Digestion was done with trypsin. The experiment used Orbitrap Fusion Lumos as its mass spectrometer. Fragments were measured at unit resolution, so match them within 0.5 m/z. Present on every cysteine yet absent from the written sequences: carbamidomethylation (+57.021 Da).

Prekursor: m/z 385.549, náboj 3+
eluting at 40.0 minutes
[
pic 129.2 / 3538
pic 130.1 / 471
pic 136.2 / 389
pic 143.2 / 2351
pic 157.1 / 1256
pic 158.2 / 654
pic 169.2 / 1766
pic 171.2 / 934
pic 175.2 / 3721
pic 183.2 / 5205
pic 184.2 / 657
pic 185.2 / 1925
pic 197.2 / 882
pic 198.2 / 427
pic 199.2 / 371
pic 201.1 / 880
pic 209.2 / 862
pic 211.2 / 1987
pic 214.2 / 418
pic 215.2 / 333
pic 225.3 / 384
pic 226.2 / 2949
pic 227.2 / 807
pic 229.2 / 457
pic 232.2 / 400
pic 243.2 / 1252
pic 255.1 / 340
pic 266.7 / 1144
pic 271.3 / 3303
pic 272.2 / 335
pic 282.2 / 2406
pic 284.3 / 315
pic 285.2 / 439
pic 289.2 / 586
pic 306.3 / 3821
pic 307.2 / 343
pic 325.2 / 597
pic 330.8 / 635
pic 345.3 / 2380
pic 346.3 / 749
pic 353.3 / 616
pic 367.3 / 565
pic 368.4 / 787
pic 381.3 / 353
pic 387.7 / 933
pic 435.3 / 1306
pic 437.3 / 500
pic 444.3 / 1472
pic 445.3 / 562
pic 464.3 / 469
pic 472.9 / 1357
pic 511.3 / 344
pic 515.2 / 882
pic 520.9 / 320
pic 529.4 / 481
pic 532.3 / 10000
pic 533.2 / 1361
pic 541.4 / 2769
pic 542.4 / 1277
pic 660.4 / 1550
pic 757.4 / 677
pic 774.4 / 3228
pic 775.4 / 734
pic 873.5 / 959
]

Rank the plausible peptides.
PLAVNKPEMR
Estimated probability: 90%
Also possible: PLVANKPEMR (5%)
Different peptides fit this precursor.

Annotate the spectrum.
- 157.1: y1-H2O
- 175.2: y1
- 183.2: a2
- 211.2: b2
- 266.7: y4++
- 282.2: b3
- 289.2: y2-NH3
- 306.3: y2
- 330.8: y5++
- 381.3: b4
- 387.7: y6++
- 435.3: y3
- 437.3: y7++
- 472.9: y8++
- 515.2: y4-NH3
- 529.4: y9++
- 532.3: y4
- 533.2: y4 M+1
- 660.4: y5
- 774.4: y6
- 775.4: y6 M+1
- 873.5: y7

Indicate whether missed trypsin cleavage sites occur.
Missed cleavages: none.

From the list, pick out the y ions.
y1, y2, y3, y4, y5, y6, y7, y8 and y9.